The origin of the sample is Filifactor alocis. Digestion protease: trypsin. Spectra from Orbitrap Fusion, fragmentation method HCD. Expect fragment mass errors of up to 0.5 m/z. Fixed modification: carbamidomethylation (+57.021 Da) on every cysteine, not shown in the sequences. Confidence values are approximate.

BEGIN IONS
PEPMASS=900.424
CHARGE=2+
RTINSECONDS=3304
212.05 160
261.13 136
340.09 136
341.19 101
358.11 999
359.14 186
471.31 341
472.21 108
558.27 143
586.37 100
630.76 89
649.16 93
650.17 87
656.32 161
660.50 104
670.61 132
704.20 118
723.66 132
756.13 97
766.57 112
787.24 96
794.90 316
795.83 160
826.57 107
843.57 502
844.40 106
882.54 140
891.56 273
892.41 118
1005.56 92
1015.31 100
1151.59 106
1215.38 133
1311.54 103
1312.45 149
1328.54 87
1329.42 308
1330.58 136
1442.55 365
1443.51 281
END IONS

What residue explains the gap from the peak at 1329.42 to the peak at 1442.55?
The gap amounts to 113.13; the matching residue is leucine or isoleucine (L/I) at residue mass 113.08.

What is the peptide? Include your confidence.
NPGGYCHVDLTDIPNK [confident]

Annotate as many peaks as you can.
* 358.11 = y3+
* 843.57 = y15++
* 1442.55 = b13+
* 471.31 = y4+
* 794.90 = y14++
* 1329.42 = b12+
* 1443.51 = b13+ isotope
* 891.56 = parent-H2O++
* 359.14 = y3+ isotope
* 656.32 = y11++ or b12-H2O++
* 212.05 = b2+
* 1312.45 = b12-NH3+
* 1330.58 = b12+ isotope
* 340.09 = y3-H2O+
* 261.13 = y2+
* 766.57 = y13++
* 1151.59 = y10+
* 1311.54 = y11+
* 586.37 = y5+
* 649.16 = b6+

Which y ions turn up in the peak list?
y2, y3, y4, y5, y10, y11, y13, y14 and y15.